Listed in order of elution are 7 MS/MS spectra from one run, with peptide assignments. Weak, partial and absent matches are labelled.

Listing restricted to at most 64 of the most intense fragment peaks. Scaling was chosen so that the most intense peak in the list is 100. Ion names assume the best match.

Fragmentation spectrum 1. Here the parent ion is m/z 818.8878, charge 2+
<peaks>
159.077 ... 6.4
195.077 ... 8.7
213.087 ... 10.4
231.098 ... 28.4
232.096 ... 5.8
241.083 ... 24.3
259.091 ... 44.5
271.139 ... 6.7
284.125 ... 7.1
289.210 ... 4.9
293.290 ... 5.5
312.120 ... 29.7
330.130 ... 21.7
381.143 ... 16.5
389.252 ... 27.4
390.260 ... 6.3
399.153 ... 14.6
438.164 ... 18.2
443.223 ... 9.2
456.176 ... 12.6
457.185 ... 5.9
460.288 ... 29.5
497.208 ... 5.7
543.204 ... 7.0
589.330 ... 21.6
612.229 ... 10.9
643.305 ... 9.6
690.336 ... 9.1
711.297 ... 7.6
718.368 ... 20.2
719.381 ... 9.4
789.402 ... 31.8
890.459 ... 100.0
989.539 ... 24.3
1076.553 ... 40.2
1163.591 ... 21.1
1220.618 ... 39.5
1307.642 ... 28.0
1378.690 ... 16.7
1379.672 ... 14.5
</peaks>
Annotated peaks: 890.46 y7, 259.09 b2, 1076.55 y9, 1220.62 y11, 789.40 y6, 312.12 b3-H2O, 460.29 y3, 231.10 a2, 1307.64 y12, 389.25 y2, 989.54 y8, 241.08 b2-H2O, 330.13 b3, 589.33 y4, 1163.59 y10, 718.37 y5, 1378.69 y13, 399.15 b4-H2O, 456.18 b5-H2O, 443.22 internal EAK(+114.04), 543.20 b6-H2O, 159.08 internal AS
Peptide candidates:
- EEASGSSVTAEEAK(+114.04)K | uncertain, 60%
- EEASGSSVTAEEAKK(+114.04) | uncertain, 40%
Localization is not certain.
Observed mass: 1635.761 Da

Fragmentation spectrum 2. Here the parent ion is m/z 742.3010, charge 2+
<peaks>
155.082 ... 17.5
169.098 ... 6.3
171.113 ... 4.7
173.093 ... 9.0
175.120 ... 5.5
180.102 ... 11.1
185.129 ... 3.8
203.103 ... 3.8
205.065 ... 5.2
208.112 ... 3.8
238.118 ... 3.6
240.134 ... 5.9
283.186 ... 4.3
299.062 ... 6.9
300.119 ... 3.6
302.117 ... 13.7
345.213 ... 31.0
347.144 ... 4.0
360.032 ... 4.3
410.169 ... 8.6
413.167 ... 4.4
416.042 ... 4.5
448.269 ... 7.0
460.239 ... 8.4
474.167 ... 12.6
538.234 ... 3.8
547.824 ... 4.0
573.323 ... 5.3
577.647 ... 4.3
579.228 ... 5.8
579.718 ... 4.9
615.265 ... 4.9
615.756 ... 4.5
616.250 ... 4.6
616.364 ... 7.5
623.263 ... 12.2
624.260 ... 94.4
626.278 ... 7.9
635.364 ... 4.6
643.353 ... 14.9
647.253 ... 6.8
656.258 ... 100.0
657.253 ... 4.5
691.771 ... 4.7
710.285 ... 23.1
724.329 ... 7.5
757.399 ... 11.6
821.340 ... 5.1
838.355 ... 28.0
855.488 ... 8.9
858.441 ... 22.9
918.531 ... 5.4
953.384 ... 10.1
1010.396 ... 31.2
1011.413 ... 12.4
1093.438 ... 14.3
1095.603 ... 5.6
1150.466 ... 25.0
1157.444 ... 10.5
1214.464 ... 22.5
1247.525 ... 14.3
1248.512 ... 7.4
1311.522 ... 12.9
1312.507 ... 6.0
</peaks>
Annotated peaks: 656.26 y11^2, 624.26 y11-CH4SO^2, 1010.40 y8, 838.36 y6, 1150.47 y10-CH4SO, 710.29 y5, 1214.46 y10, 155.08 b2-H2O, 1093.44 y9-CH4SO, 302.12 internal PGM[+15.9949], 1311.52 y11, 474.17 internal PGM[+15.9949]GD, 623.26 y4, 1157.44 y9, 953.38 y7, 173.09 b2, 647.25 y11-H2O^2, 579.23 y9^2, 175.12 y1, 821.34 y6-NH3, 691.77 y12^2
Peptide candidates:
- TAPGM[+15.9949]GDQSGC[+125.0477]YR | probable, 90%
Observed mass: 1482.587 Da

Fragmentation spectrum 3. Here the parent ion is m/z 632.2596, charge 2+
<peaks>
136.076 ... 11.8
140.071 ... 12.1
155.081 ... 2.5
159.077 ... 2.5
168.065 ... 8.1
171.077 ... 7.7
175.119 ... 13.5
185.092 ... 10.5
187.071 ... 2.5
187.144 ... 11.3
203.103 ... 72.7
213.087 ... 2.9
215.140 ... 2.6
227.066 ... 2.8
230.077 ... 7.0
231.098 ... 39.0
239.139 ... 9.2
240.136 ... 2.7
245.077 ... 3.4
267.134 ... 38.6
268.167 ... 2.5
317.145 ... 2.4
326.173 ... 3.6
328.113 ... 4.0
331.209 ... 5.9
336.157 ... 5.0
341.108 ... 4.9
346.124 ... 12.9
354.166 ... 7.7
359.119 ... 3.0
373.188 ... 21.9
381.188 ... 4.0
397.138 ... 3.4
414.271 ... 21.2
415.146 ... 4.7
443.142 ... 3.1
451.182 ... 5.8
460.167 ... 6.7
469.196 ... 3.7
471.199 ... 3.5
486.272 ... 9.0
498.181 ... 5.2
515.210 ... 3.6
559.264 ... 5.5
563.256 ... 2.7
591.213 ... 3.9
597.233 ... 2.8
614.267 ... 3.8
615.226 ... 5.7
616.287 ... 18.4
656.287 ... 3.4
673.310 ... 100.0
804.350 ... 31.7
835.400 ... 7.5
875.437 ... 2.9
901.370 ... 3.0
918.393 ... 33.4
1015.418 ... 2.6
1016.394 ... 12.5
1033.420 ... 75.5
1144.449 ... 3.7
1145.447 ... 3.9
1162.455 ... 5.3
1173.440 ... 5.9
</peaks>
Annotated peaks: 673.31 y6, 1033.42 y9, 203.10 a2, 231.10 b2, 918.39 y8, 804.35 y7, 616.29 y5, 175.12 y1, 346.12 b3, 1016.39 y9-NH3, 230.08 internal DN, 460.17 b4, 331.21 y3, 451.18 y8-NH3^2, 559.26 y4, 1162.46 y10, 341.11 internal EDN-H2O, 328.11 b3-H2O, 1145.45 y10-H2O M+1, 591.21 b5, 1144.45 y10-H2O, 656.29 y6-NH3, 245.08 internal ED, 443.14 b4-NH3, 359.12 internal EDN, 901.37 y8-NH3, 213.09 b2-H2O, 227.07 internal ED-H2O, 1015.42 y9-H2O
Peptide candidates:
- TEDNMGGC[+125.0477]GVR | probable, 90%
Observed mass: 1262.505 Da

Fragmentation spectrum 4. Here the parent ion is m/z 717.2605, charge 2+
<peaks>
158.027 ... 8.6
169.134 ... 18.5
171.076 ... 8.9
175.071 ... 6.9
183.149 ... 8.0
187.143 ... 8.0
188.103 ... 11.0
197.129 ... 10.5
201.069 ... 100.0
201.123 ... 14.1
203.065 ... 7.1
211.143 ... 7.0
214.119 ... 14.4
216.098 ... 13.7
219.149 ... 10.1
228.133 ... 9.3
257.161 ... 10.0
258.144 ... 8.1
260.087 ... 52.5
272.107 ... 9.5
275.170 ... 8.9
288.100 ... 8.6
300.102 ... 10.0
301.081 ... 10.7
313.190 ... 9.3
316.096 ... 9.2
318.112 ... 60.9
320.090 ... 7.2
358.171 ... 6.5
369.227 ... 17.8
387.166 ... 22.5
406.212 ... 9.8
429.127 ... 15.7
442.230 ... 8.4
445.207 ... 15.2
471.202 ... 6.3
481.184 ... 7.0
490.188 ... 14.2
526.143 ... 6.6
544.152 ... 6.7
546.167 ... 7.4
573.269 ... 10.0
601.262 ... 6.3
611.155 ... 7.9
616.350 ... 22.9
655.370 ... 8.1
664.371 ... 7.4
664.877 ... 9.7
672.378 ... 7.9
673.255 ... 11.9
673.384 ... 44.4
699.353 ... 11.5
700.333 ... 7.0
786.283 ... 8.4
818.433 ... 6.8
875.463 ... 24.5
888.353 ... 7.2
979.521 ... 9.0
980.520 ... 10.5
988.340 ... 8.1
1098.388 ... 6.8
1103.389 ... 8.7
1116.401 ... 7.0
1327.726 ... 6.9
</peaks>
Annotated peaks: 318.11 y2, 216.10 b3, 188.10 a3, 300.10 y2-H2O, 573.27 b5, 1103.39 y6, 546.17 y3, 888.35 b7, 1116.40 b8, 1098.39 b8-H2O
Peptide candidates:
- GASDK[+114.0429]C[+125.0477]SC[+125.0477]C[+125.0477]A | probable, 90%
Observed mass: 1432.506 Da

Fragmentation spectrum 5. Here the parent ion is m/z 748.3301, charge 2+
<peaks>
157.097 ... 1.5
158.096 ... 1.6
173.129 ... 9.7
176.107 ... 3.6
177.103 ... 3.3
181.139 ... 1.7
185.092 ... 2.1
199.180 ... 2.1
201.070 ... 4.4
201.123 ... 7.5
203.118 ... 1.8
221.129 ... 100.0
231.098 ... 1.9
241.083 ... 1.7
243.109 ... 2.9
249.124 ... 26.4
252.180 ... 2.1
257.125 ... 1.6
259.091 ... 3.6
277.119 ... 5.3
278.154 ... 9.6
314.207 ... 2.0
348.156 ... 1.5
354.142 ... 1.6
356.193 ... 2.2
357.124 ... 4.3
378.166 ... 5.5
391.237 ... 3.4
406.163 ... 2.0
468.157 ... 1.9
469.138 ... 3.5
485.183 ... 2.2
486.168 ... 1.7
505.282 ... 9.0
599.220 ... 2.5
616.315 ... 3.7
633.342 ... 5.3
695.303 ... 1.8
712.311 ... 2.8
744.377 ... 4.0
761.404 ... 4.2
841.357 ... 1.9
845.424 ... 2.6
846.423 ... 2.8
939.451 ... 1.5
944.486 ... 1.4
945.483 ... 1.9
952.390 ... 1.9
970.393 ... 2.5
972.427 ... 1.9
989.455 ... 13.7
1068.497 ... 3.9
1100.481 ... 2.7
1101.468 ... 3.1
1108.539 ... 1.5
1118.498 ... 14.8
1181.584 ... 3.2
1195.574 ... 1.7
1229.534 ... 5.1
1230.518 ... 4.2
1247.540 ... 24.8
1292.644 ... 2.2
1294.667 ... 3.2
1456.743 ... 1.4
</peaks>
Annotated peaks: 221.13 a2, 249.12 b2, 1247.54 y9, 1118.50 y8, 989.46 y7, 278.15 y2, 505.28 y4, 378.17 b3, 633.34 y5, 277.12 internal FE, 1229.53 y9-H2O, 357.12 internal C[+125.0477]Q, 1230.52 y9-NH3, 761.40 y6, 744.38 y6-NH3, 616.32 y5-NH3, 259.09 internal EE, 391.24 y3, 1101.47 y8-NH3, 243.11 internal QN, 1100.48 y8-H2O, 356.19 internal QNL, 485.18 internal C[+125.0477]QQ, 406.16 internal FEE, 231.10 internal EE-CO, 972.43 y7-NH3, 468.16 internal EC[+125.0477]Q-H2O, 486.17 internal EC[+125.0477]Q, 241.08 internal EE-H2O, 257.13 internal QQ
Peptide candidates:
- TFEEC[+125.0477]QQNLMK | probable, 90%
Observed mass: 1494.646 Da

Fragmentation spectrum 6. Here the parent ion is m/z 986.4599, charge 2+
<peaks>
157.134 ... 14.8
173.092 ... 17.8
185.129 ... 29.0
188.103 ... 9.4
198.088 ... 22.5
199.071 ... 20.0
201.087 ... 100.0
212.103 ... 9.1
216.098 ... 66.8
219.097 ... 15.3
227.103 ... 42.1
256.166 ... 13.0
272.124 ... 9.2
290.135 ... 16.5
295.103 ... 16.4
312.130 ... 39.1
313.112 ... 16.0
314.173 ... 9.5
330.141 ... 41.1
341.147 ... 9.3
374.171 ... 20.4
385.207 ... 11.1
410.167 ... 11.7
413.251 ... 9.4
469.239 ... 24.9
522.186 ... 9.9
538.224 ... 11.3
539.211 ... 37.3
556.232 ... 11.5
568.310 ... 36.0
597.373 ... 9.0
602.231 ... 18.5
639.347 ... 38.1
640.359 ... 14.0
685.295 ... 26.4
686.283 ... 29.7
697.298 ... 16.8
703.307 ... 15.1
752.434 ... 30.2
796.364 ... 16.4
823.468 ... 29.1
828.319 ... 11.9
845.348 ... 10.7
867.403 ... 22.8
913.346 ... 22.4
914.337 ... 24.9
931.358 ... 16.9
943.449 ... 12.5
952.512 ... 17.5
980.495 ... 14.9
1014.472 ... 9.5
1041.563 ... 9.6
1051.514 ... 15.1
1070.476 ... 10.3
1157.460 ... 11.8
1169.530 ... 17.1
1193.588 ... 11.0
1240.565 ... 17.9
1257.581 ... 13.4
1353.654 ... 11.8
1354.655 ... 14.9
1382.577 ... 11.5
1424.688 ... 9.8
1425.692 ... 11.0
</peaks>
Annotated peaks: 201.09 y2-H2O, 216.10 b2, 227.10 internal PE, 330.14 b3, 312.13 b3-H2O, 639.35 internal PEK[+114.0429]VA, 539.21 b5-NH3, 568.31 internal PEK[+114.0429]V, 752.43 internal PEK[+114.0429]VAL, 686.28 b6-NH3, 185.13 internal AL, 685.30 b6-H2O, 914.34 b7-NH3, 469.24 internal PEK[+114.0429], 198.09 b2-H2O, 913.35 b7-H2O, 374.17 internal PEF, 199.07 b2-NH3, 602.23 internal PEFC[+125.0477], 931.36 b7, 697.30 internal C[+125.0477]PEK[+114.0429], 290.14 y3, 313.11 b3-NH3, 219.10 y2, 703.31 b6, 157.13 internal AL-CO, 256.17 internal ALA, 828.32 internal PEFC[+125.0477]PE, 1157.46 b9, 410.17 b4-NH3, 556.23 b5, 1382.58 b10-NH3, 538.22 b5-H2O, 385.21 y4-H2O, 1041.56 y9, 314.17 internal LAE, 188.10 a2, 413.25 internal K[+114.0429]VA, 341.15 internal NPE, 272.12 y3-H2O, 212.10 internal NP
Peptide candidates:
- QSNPEFC[+125.0477]PEK[+114.0429]VALAEA | probable, 90%
Observed mass: 1970.905 Da

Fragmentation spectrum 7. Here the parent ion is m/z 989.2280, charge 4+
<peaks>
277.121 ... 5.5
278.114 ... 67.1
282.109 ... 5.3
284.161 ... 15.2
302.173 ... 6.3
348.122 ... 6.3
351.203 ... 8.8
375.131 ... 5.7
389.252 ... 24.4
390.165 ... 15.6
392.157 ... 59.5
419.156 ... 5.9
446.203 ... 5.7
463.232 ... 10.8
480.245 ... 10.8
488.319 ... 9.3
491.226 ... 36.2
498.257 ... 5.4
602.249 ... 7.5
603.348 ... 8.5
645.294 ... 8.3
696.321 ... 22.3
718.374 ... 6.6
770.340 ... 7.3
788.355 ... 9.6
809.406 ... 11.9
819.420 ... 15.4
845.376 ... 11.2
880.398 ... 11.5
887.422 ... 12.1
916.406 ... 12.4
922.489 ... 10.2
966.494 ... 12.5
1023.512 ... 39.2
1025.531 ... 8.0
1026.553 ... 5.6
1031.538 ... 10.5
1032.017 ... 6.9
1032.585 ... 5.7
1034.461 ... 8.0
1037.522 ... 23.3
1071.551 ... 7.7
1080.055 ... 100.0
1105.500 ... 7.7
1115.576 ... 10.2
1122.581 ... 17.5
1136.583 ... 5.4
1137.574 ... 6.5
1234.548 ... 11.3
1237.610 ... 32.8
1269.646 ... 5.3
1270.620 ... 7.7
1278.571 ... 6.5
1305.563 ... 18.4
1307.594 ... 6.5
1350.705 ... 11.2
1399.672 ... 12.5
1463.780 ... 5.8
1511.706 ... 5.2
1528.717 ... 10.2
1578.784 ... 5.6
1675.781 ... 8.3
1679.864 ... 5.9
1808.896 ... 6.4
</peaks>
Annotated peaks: 1080.06 y19^2, 278.11 b2, 392.16 b3, 1023.51 y8, 491.23 b4, 1237.61 y10, 389.25 y2, 1122.58 y9, 390.17 internal PYE, 819.42 y6, 966.49 y7, 880.40 b7, 1350.71 y11, 480.25 internal PPGVE, 463.23 a4, 1031.54 y18^2, 1115.58 y20^2, 488.32 y3, 351.20 internal PPGV, 603.35 y4, 645.29 internal PDSVVM(+15.99), 1071.55 y19-NH3^2, 602.25 internal PYEPD, 718.37 y5, 1278.57 b11, 1808.90 y15, 302.17 y4^2, 348.12 internal M(+15.99)AE, 1679.86 y14, 1463.78 y12, 375.13 b3-NH3, 1578.78 y13, 498.26 internal PDSVV
Peptide candidates:
- NYNVPYEPDSVVM(+15.99)AEAPPGVETDLIDVGFTDDVK(+114.04)K | secure, 98%
Observed mass: 3952.883 Da

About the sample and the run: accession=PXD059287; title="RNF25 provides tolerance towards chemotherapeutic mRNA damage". This sample is of Homo sapiens origin. Digestion was done with trypsin. Peptides were fragmented with HCD and the spectra were recorded on Q Exactive Plus.